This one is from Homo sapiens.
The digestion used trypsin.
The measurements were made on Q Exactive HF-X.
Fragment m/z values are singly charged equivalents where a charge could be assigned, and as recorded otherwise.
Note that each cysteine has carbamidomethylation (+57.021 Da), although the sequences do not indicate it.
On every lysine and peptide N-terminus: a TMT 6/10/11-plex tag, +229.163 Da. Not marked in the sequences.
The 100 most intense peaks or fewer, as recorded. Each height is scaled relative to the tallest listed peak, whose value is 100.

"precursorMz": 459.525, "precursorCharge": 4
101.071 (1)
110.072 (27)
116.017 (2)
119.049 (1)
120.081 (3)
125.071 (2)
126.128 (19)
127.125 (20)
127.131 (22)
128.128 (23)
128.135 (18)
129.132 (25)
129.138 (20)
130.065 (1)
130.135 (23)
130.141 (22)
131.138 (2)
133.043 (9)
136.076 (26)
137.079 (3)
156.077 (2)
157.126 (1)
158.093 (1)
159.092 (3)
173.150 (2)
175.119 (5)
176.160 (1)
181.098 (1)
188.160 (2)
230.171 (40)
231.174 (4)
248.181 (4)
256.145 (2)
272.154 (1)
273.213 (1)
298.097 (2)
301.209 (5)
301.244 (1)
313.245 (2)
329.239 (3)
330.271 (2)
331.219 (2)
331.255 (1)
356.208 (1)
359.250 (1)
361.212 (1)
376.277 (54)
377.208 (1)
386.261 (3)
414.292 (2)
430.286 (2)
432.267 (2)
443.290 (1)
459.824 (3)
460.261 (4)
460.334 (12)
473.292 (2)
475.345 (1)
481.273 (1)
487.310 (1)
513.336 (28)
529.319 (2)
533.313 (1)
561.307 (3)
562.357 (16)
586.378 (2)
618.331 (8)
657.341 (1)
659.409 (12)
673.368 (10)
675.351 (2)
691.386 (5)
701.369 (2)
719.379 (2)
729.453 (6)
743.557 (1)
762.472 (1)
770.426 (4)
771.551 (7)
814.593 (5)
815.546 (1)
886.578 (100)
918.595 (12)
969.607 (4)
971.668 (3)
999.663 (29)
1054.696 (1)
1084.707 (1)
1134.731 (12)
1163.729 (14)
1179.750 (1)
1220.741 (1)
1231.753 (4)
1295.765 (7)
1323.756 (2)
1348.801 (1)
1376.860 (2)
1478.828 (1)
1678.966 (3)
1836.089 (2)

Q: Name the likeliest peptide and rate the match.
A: ALKDLYCHK
Probability: 99%

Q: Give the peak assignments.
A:
| m/z | ion |
|---|---|
| 110.072 | imm H |
| 126.128 | reporter |
| 127.125 | reporter |
| 127.131 | reporter |
| 128.128 | reporter |
| 128.135 | reporter |
| 129.132 | reporter |
| 129.138 | reporter |
| 130.135 | reporter |
| 130.141 | reporter |
| 131.138 | reporter |
| 133.043 | imm C(cam) |
| 136.076 | imm Y |
| 137.079 | imm Y isotope |
| 230.171 | cleaved tag |
| 231.174 | cleaved tag isotope |
| 273.213 | a1+ |
| 298.097 | internal CH |
| 301.209 | b1+ |
| 356.208 | y7++++ |
| 359.250 | y1-NH3+ |
| 376.277 | y1+ |
| 414.292 | b2+ |
| 473.292 | internal KD |
| 513.336 | y2+ |
| 586.378 | internal LKD |
| 673.368 | y3+ |
| 743.557 | a3+ |
| 771.551 | b3+ |
| 886.578 | b4+ |
| 971.668 | a5+ |
| 999.663 | b5+ |